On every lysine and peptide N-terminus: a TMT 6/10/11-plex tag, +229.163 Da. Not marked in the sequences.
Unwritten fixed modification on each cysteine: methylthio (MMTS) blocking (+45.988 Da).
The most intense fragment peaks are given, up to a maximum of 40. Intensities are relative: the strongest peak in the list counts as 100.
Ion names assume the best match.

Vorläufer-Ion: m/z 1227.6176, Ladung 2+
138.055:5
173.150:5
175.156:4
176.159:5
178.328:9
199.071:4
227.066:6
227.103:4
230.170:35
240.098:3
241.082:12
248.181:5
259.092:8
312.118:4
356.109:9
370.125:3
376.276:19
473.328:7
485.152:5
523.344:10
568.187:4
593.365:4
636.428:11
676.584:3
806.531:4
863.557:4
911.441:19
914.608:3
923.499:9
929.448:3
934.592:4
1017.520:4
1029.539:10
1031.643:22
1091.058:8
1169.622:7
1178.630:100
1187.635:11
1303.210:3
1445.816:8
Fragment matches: y1 +K = 376.276, y2 +F = 523.344, y3 +L = 636.428, y5 +GI = 806.531, y6 +G = 863.557, y7 +A = 934.592, y8 +P = 1031.643, y12 = 1445.816, y15++ +RED = 923.499, y17++ +PD = 1029.539, b6-H3PO4 = 911.441, p-H3PO4++ = 1178.630, int. EE-H2O = 241.082, int. EE = 259.092, whole tag = 230.170
Possible sequences:
1) S(+79.97)PDREDGEEVPAGGILFK (secure)
PTMs: phosphorylation on S1
Share of listed intensity explained: 68%
Backbone bonds with an ion: 10 of 17
Source protein: Synemin (Synm, Q70IV5)
Residues: 1049-1066
Taxon: Mus musculus
Observed mass: 2453.221 Da
Residues the ladder does not order: P2-D3, R4-D6, G7-V10, G14-I15

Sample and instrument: Sample species: Mus musculus. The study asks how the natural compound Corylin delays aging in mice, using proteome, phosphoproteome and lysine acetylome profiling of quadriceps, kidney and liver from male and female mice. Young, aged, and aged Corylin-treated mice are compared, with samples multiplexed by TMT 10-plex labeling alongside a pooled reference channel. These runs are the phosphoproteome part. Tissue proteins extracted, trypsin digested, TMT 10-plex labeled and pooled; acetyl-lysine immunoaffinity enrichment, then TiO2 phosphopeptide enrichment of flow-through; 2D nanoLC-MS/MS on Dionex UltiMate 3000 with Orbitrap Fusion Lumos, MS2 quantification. Recorded for this sample: strain: C57BL/6J; material: quadriceps muscle; extract: TiO2 phosphopeptide enrichment (acetyl-lysine flow-through); sex: male; mixed groups: young, aged, aged + Corylin, pooled reference. Digestion: trypsin. The experiment used Orbitrap Fusion Lumos as its mass spectrometer.